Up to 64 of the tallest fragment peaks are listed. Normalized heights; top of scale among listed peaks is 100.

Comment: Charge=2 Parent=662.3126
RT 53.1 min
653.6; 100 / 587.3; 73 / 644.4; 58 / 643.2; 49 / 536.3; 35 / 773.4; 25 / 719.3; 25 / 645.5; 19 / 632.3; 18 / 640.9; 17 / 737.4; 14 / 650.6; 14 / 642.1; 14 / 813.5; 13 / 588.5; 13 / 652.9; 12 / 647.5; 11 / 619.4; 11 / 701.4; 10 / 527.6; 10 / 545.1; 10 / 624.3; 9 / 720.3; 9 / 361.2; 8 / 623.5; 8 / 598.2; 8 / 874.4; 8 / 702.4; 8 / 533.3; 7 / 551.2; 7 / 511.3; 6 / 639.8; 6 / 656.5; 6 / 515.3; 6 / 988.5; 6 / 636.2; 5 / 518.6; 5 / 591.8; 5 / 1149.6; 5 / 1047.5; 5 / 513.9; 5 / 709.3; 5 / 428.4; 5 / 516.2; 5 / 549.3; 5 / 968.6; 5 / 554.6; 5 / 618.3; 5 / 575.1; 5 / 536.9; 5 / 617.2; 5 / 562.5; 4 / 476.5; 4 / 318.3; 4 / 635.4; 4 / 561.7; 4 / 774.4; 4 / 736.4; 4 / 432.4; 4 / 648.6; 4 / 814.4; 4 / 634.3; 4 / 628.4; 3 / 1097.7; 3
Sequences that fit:
1) FSTNTWPEWR (99%)
Mods: none | Elemental formula: C62H82N16O17 | Theoretical neutral mass: 1322.6044 Da | Protein: Glutamate synthase large subunit (BAE27_14585, A0A1E7YJ78) | Protein positions: 219-228 | Organism: Acidithiobacillus caldus | Measured neutral mass: 1322.611 Da
Assigned peaks: 653.6 prec-H2O++ | 587.3 y4 | 536.3 y8-H2O++ | 773.4 y5 | 719.3 b6-H2O | 737.4 b6 | 545.1 y8++ | 361.2 y2 | 874.4 y6 | 533.3 b5-H2O | 551.2 b5 | 988.5 y7 | 1149.6 b9 | 318.3 b3-H2O | 774.4 y5 isotope

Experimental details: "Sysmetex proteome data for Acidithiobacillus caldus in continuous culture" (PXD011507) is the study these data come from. The sample analysed here came from Acidithiobacillus caldus. Conditions of this sample: strain: DSM 8584; genome: GCF_000175575.2; setting: axenic continuous culture, 38 °C; medium: Mackintosh basal salt medium with 5 mM potassium tetrathionate, pH 2.0. The peptides come from proteins digested with trypsin. Setup: LTQ Orbitrap Elite, CID. Fragment m/z values are accurate only to about 0.5.